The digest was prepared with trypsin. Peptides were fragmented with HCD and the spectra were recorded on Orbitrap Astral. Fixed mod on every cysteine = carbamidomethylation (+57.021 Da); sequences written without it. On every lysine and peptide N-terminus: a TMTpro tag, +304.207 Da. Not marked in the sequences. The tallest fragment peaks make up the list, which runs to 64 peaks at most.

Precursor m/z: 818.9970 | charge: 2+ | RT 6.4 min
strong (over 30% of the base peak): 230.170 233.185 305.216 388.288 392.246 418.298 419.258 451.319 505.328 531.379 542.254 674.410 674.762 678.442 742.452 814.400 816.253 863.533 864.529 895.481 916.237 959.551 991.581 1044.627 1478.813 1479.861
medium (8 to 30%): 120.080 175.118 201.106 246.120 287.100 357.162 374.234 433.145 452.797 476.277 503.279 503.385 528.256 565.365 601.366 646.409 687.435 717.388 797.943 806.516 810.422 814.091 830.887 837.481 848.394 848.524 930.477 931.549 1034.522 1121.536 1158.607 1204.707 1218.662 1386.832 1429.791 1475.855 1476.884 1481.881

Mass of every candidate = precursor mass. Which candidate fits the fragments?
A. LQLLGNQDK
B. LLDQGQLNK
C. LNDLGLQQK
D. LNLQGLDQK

LLDQGQLNK, option B. b and y ions with a match: 2 for A, 10 for B, 2 for C and 2 for D.

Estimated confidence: confident
Labelled peaks:
- 418.298: b1
- 451.319: y1
- 305.216: intact tag
- 959.551: b6
- 863.533: y5
- 991.581: y6
- 678.442: y3
- 531.379: b2
- 565.365: y2
- 931.549: a6
- 503.385: a2
- 806.516: y4
- 646.409: b3